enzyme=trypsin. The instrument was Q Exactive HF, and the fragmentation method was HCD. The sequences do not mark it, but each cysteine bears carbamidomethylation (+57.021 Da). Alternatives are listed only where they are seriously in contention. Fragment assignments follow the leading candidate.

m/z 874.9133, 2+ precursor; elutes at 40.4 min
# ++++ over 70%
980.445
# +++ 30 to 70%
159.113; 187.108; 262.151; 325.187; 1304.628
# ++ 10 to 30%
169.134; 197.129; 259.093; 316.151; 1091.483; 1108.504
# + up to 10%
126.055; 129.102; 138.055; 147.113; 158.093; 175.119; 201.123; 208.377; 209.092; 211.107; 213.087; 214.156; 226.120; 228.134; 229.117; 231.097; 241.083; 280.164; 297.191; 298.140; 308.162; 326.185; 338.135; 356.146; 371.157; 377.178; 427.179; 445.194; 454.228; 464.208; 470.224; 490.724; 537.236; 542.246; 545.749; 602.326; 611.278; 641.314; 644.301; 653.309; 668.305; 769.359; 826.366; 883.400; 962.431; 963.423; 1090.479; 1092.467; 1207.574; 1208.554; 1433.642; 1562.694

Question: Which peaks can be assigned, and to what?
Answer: 175.119 [y1 +R], 262.151 [y2 +S], 377.178 [y3 +D], 464.208 [y4 +S], 611.278 [y5 +F], 668.305 [y6 +G], 826.366 [y8 +GT], 883.400 [y9 +G], 980.445 [y10 +P], 490.724 [y10++], 1108.504 [y11 +Q], 1207.574 [y12 +V], 1304.628 [y13 +P], 1562.694 [y15 +EE], 187.108 [b2 +SV], 316.151 [b3 +E], 445.194 [b4 +E], 542.246 [b5 +P], 641.314 [b6 +V], 158.093 [y1-NH3], 962.431 [y10-H2O], 1091.483 [y11-NH3], 545.749 [y11-H2O++], 644.301 [y13-NH3++], 298.140 [b3-H2O], 427.179 [b4-H2O], 159.113 [a2], 169.134 [internal-PV-CO], 197.129 [internal-PV], 201.123 [internal-VE-CO], 211.107 [internal-VE-H2O], 226.120 [internal-QP], 228.134 [internal-VQ], 229.117 [internal-VE], 231.097 [internal-EE-CO], 241.083 [internal-EE-H2O], 259.093 [internal-EE], 325.187 [internal-PVQ], 338.135 [internal-EEP-H2O], 356.146 [internal-EEP], 454.228 [internal-EPVQ]

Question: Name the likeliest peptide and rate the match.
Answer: SVEEPVQPGGTGFSDSR
Match probability: 0.99

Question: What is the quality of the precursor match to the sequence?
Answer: The mass error is +6.1 ppm, as the calculated m/z is 874.9079.

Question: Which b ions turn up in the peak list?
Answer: b2, b3, b4, b5 and b6.

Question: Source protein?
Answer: Kinesin light chain (KLC2, A0ABI8ARX2), residues 512 to 528.

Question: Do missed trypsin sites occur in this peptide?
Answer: No missed cleavages.